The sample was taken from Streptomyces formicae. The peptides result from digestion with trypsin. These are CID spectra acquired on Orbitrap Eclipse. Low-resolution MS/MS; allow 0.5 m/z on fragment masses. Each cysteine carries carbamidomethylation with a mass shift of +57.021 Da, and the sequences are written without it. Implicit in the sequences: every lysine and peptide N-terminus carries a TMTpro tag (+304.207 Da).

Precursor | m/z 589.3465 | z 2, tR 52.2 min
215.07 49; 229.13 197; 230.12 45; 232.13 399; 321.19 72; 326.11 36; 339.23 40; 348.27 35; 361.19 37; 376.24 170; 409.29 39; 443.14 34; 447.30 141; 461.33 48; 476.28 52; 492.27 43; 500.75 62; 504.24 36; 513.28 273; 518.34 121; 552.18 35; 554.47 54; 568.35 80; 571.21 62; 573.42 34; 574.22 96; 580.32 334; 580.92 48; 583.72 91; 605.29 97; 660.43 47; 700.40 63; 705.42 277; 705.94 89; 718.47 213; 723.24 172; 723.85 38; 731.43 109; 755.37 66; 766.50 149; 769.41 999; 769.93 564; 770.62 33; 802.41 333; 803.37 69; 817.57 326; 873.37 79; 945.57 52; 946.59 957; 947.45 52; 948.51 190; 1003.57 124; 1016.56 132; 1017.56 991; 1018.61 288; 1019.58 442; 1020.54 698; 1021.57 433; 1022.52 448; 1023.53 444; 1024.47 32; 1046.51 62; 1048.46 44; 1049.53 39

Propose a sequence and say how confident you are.
AAASIVEGR
Estimated confidence: 0.99

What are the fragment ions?
215.07 -> y2-17, 232.13 -> y2, 348.27 -> a1, 361.19 -> y3, 376.24 -> b1, 443.14 -> y4-17, 447.30 -> b2, 518.34 -> b3, 573.42 -> y5, 580.32 -> precursor-18^2, 605.29 -> b4, 660.43 -> y6, 700.40 -> b5-18, 718.47 -> b5, 731.43 -> y7, 802.41 -> y8, 803.37 -> y8+i, 817.57 -> b6, 946.59 -> b7, 947.45 -> b7+i, 1003.57 -> b8